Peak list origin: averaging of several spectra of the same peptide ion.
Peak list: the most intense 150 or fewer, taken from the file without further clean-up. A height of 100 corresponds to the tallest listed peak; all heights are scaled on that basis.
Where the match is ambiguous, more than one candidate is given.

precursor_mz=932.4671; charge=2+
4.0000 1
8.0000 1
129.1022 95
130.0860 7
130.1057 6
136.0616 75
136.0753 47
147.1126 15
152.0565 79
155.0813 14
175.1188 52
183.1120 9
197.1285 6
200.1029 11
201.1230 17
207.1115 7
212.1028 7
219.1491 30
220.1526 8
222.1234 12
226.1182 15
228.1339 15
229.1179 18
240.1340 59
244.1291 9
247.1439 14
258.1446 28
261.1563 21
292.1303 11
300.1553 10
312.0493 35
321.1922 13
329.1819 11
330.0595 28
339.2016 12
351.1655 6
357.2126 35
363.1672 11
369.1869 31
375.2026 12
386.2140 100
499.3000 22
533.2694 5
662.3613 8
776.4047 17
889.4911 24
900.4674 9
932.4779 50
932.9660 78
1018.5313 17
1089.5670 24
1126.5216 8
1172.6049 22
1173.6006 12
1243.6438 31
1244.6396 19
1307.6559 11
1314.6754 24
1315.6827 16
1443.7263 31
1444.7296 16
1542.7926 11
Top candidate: EKVEAAM(+15.99)AELNYIPNR - 99%
Matched intensity: 56%
Organism: Escherichia coli
Explained peaks:
y3 386.2140
parent²⁺+i 932.9660
b2-H2O 240.1340
y1 175.1188
parent²⁺ 932.4779
Y immonium 136.0753
b3 357.2126
y11-CH4SO 1243.6438
y13-CH4SO 1443.7263
y3-NH3 369.1869
b2 258.1446
y9 1089.5670
y12-CH4SO 1314.6754
y7 889.4911
y10-CH4SO 1172.6049
y4 499.3000
y11-CH4SO+i 1244.6396
y8 1018.5313
y6 776.4047
y13-CH4SO+i 1444.7296
y12-CH4SO+i 1315.6827
y10-CH4SO+i 1173.6006
b3-H2O 339.2016
y14-CH4SO 1542.7926
VEA internal 300.1553
parent-CH4SO²⁺ 900.4674
y5 662.3613

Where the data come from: Source species: Escherichia coli. Fragmentation: HCD.